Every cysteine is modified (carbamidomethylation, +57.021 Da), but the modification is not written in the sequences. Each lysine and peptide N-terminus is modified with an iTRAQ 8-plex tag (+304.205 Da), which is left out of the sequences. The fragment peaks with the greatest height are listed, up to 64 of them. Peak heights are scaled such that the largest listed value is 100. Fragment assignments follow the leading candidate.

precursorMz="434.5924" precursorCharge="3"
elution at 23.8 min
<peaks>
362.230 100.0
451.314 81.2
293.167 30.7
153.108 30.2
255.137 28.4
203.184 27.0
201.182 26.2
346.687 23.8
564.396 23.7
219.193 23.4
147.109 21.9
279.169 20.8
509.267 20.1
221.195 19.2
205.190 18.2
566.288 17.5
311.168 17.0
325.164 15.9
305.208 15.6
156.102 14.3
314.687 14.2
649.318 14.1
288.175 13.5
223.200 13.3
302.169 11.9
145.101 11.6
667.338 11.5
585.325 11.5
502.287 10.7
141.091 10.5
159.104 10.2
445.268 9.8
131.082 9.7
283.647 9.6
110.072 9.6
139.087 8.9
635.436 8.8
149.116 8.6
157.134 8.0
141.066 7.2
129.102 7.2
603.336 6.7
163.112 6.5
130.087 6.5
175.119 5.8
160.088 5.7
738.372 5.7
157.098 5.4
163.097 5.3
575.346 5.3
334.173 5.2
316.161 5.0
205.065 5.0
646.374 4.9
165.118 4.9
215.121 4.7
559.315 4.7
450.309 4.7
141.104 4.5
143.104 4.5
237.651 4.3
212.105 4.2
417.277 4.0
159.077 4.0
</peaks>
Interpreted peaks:
| m/z | ion |
|---|---|
| 451.31 | y1 +K |
| 564.40 | y2 +L |
| 635.44 | y3 +A |
| 362.23 | b1 +G |
| 509.27 | b2 +M[Oxidation] |
| 566.29 | b3 +G |
| 667.34 | b4 +T |
| 738.37 | b5 +A |
| 445.27 | b2-CH4SO |
| 502.29 | b3-CH4SO |
| 603.34 | b4-CH4SO |
| 649.32 | b4-H2O |
Interpretation: GM[Oxidation]GTALK
Confidence: 99%
Modified residues: oxidation on M2 | Chemical formula: C42[13C]14H100N14[15N]2O16S | Monoisotopic mass: 1300.7634 Da | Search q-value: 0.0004 | Precursor neutral mass: 1300.755 Da | Stretches of unproven order: none

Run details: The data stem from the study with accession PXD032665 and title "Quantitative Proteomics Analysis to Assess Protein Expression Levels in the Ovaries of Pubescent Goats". The sample is from Capra hircus. The study compares ovarian protein abundance between prepubertal and pubertal goats of an indigenous breed to find proteins linked to puberty onset. Left ovaries from three prepubertal and three pubertal goats were labelled with iTRAQ, pooled and analysed together by LC-MS/MS. The sample: strain: Anhui white goat; material: ovary; itraq mix: prepubertal and pubertal ovaries. Digestion of the proteins employed trypsin. Measured on Q Exactive HF.